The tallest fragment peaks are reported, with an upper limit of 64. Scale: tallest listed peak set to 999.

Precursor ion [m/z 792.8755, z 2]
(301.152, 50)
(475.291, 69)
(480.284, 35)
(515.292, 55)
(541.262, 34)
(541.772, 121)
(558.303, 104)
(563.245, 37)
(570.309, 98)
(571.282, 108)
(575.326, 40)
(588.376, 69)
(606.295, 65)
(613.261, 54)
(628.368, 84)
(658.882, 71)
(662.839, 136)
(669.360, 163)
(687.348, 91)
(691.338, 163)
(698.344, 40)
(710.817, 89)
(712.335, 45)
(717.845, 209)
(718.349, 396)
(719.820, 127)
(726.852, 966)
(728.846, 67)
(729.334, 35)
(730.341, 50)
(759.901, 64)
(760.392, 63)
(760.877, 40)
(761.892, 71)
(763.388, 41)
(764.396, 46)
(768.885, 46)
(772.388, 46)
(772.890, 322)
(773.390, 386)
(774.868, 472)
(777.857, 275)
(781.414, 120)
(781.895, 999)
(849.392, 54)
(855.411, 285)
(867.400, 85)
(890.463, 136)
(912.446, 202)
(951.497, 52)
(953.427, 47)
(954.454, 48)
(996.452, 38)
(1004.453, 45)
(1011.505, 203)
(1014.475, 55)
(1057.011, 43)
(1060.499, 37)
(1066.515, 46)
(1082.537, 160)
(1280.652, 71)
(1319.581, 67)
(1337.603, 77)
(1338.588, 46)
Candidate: EMLEAGVHFGHQ[Deamidated]TK
Match confidence: 95%
Elemental formula: C69H105N19O22S
Cleavages seen: 9 of 13
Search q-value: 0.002
Measured neutral mass: 1583.736 Da
Marked peaks: 718.35 y6, 855.41 y7, 1011.51 y9, 1082.54 y10, 662.84 y12^2, 719.82 b13^2, 541.77 y10^2, 571.28 y5, 710.82 b13-H2O^2, 867.40 b8, 1337.60 b12, 1319.58 b12-H2O, 606.30 y11^2, 1014.48 b9, 849.39 b8-H2O, 613.26 b6-H2O, 730.34 b7, 712.34 b7-H2O, 996.45 b9-H2O

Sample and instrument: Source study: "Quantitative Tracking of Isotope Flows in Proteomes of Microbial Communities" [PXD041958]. Recorded for this sample: organism: acid mine drainage microbial community; material: biofilm; time: time point 0; setting: laboratory bioreactor, 40 °C, aerobic. The proteins had been digested by trypsin. Peptides were fragmented with CID and the spectra were recorded on LTQ Orbitrap Velos.